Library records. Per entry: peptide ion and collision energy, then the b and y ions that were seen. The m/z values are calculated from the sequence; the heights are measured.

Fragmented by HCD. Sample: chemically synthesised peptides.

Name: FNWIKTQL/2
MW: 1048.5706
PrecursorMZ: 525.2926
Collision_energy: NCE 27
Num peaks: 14
132.1019 23 y1
260.1605 5 y2
262.1186 91 b2
361.2082 11 y3
394.7369 8 y6²⁺
448.1979 28 b3
459.7452 11 b7²⁺
489.3031 67 y4
561.2820 6 b4
602.3872 72 y5
788.4665 100 y6
790.4246 12 b6
902.5094 21 y7
918.4832 9 b7

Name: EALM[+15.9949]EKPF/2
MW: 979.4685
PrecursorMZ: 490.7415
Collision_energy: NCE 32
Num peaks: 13
166.0863 16 y1
201.0870 20 b2
263.1390 100 y2
314.1711 3 b3
334.1596 8 y5²⁺
390.7017 22 y6²⁺
391.2340 17 y3
426.2202 3 y7²⁺
461.2065 3 b4
520.2766 24 y4
667.3120 48 y5
780.3961 11 y6
851.4332 2 y7

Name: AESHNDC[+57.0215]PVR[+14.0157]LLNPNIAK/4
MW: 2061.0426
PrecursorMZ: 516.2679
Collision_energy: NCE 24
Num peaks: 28
147.1128 2 y1
201.0870 14 b2
218.1499 3 y2
271.6685 27 y5²⁺
327.6275 5 b6²⁺
331.2340 3 y3
407.6429 7 b7²⁺
416.9311 16 y11³⁺
431.8717 5 b11³⁺
445.2769 3 y4
526.8324 3 y9²⁺
542.3297 14 y5
576.3666 5 y10²⁺
590.7618 1 b10²⁺
592.3176 6 y15³⁺
621.3282 100 y16³⁺
624.8929 98 y11²⁺
647.3038 10 b11²⁺
654.2478 8 b6
656.3726 3 y6
664.3424 30 y17³⁺
703.8459 8 b12²⁺
704.9083 6 y12²⁺
760.8674 34 b13²⁺
762.4218 1 y13²⁺
814.2784 7 b7
819.4432 9 y14²⁺
866.4152 3 b15²⁺

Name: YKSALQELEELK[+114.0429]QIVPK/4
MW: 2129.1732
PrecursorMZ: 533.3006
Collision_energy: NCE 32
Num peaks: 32
147.1128 9 y1
244.1656 100 y2
282.1630 3 b5²⁺
292.1656 6 b2
343.2340 22 y3
346.1923 5 b6²⁺
379.1976 2 b3
410.7136 5 b7²⁺
413.7609 5 y6²⁺
450.2347 13 b4
456.3181 7 y4
467.2556 3 b8²⁺
470.3029 4 y7²⁺
534.8242 1 y8²⁺
563.3188 15 b5
584.3766 16 y5
596.2982 4 b10²⁺
599.3455 5 y9²⁺
655.8876 6 y10²⁺
691.3774 7 b6
720.4089 3 y11²⁺
773.9092 2 b12²⁺
820.4199 12 b7
826.5145 13 y6
837.9385 1 b13²⁺
933.5040 3 b8
939.5986 6 y7
1062.5466 2 b9
1068.6411 7 y8
1191.5892 1 b10
1197.6837 5 y9
1304.6732 1 b11

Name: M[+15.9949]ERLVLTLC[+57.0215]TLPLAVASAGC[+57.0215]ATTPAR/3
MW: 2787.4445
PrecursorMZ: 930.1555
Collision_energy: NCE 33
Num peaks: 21
175.1190 85 y1
343.2088 64 y3
430.2390 38 b7²⁺
444.2565 36 y4
486.7810 23 b8²⁺
616.3413 26 y6
645.3389 18 b5
758.4229 36 b6
776.3719 38 y7
833.3934 100 y8
859.4706 41 b7
904.4305 62 y9
972.5547 36 b8
978.5365 15 b18²⁺
991.4626 87 y10
1062.4996 100 y11
1161.5681 49 y12
1232.6052 41 y13
1233.6329 33 b10
1346.7170 87 b11
1442.7421 77 y15

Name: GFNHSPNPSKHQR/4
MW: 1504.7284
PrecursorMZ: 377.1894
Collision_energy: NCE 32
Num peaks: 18
175.1190 22 y1
220.6219 28 y3²⁺
251.4769 12 y6³⁺
284.6693 9 y4²⁺
303.1775 28 y2
328.1854 23 y5²⁺
376.7117 81 y6²⁺
396.5391 7 y10³⁺
433.7332 7 y7²⁺
434.5534 4 y11³⁺
440.2365 100 y3
456.1990 6 b4
482.2596 6 y8²⁺
525.7756 13 y9²⁺
543.2310 16 b5
568.3314 38 y4
655.3634 53 y5
752.4162 27 y6

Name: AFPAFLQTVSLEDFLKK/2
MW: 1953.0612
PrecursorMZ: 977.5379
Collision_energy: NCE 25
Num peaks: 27
147.1128 2 y1
219.1128 3 b2
275.2078 4 y2
316.1656 9 b3
387.2027 7 b4
388.2918 2 y3
534.2711 8 b5
535.3602 5 y4
647.3552 10 b6
650.3872 3 y5
710.9059 1 y12²⁺
775.4138 4 b7
779.4298 4 y6
784.4401 5 y13²⁺
868.4851 100 y15²⁺
876.4614 3 b8
892.5139 4 y7
942.0193 3 y16²⁺
975.5298 3 b9
979.5459 16 y8
1078.6143 7 y9
1179.6620 12 y10
1307.7206 12 y11
1420.8046 9 y12
1567.8730 4 y13
1638.9102 2 y14
1735.9629 3 y15

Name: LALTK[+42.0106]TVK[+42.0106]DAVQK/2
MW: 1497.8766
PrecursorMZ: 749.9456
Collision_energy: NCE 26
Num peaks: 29
147.1128 12 y1
185.1284 28 b2
275.1714 20 y2
298.2125 14 b3
374.2398 14 y3
385.2445 4 b7²⁺
399.2602 14 b4
445.2769 14 y4
527.8108 1 b9²⁺
550.8192 18 y9²⁺
560.3038 29 y5
569.3657 11 b5
601.3430 43 y10²⁺
657.8850 53 y11²⁺
670.4134 6 b6
693.4036 7 y12²⁺
730.4094 45 y6
769.4818 4 b7
829.4778 39 y7
930.5255 100 y8
939.5873 4 b8
1054.6143 5 b9
1100.6310 46 y9
1125.6514 7 b10
1201.6787 46 y10
1224.7198 5 b11
1314.7627 11 y11
1352.7784 3 b12
1385.7998 2 y12

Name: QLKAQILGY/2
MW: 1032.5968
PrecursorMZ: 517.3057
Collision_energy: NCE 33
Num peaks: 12
182.0812 100 y1
239.1026 99 y2
242.1499 7 b2
285.1739 4 b5²⁺
341.7159 4 b6²⁺
352.1867 8 y3
441.2820 18 b4
569.3406 29 b5
682.4246 35 b6
792.4614 11 y7
795.5087 7 b7
852.5302 6 b8

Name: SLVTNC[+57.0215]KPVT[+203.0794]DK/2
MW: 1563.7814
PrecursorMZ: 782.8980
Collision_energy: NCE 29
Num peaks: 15
147.1128 17 y1
201.1234 100 b2
262.1397 20 y2
300.1918 37 b3
401.2395 19 b4
515.2824 11 b5
633.3057 4 y9²⁺
675.3130 21 b6
682.8400 3 y10²⁺
762.3880 9 y5
803.4080 12 b7
890.4829 3 y6
900.4608 4 b8
999.5292 18 b9
1265.6042 11 y9

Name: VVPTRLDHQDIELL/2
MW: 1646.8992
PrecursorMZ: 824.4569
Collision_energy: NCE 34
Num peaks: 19
132.1019 9 y1
199.1441 49 b2
245.1860 16 y2
296.1969 4 b3
459.7614 2 b8²⁺
523.7907 16 b9²⁺
553.3456 6 b5
581.3042 100 b10²⁺
637.8462 28 b11²⁺
702.3675 65 b12²⁺
725.3884 11 y12²⁺
758.9095 9 b13²⁺
781.4567 40 b7
918.5156 27 b8
1046.5741 10 b9
1161.6011 33 b10
1274.6852 4 b11
1403.7278 10 b12
1449.7697 44 y12

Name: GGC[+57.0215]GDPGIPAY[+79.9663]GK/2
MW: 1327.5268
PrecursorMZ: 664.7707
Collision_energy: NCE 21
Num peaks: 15
204.1343 5 y2
275.0808 8 b3
332.1023 1 b4
441.7097 3 y8²⁺
447.1293 38 b5
601.2035 2 b7
607.7492 8 y11²⁺
615.2538 100 y5
714.2875 84 b8
728.3379 2 y6
785.3593 3 y7
882.4121 66 y8
997.4390 3 y9
1054.4604 8 y10
1125.4071 5 b11

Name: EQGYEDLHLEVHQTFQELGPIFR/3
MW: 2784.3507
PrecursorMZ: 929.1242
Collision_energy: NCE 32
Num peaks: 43
175.1190 31 y1
258.1085 35 b2
315.1299 18 b3
322.1874 17 y2
435.2714 2 y3
478.1932 7 b4
480.2691 7 y8²⁺
532.3242 33 y4
589.3456 91 y5
668.3564 3 y11²⁺
702.4297 75 y6
722.2628 2 b6
725.8335 12 b12²⁺
736.8859 32 y12²⁺
786.4201 9 y13²⁺
789.8628 7 b13²⁺
835.3469 2 b7
840.3867 8 b14²⁺
850.9414 7 y14²⁺
907.4834 24 y15²⁺
959.5309 66 y8
972.4058 11 b8
976.0129 50 y16²⁺
977.9501 4 b16²⁺
1032.5549 23 y17²⁺
1042.4714 4 b17²⁺
1085.4899 7 b9
1090.0684 24 y18²⁺
1106.5994 74 y9
1154.5897 23 y19²⁺
1207.6470 100 y10
1214.5323 15 b10
1236.1213 10 y20²⁺
1264.6321 57 y21²⁺
1313.6008 10 b11
1328.6614 3 y22²⁺
1335.7056 58 y11
1450.6598 5 b12
1472.7645 40 y12
1571.8329 15 y13
1578.7183 2 b13
1700.8755 16 y14
1813.9596 8 y15

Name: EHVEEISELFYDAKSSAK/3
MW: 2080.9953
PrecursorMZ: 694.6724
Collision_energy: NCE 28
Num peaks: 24
147.1128 36 y1
267.1088 76 b2
366.1772 43 b3
392.2140 11 y4
435.2218 27 y8²⁺
477.2142 8 b8²⁺
508.7560 39 y9²⁺
533.7562 7 b9²⁺
565.2980 28 y10²⁺
591.3461 22 y6
624.2624 10 b5
673.3353 33 y12²⁺
706.3730 66 y7
729.8774 9 y13²⁺
737.3464 26 b6
794.3987 25 y14²⁺
824.3785 8 b7
858.9200 58 y15²⁺
869.4363 100 y8
908.4542 92 y16²⁺
953.4211 46 b8
1016.5048 79 y9
1066.5051 37 b9
1129.5887 22 y10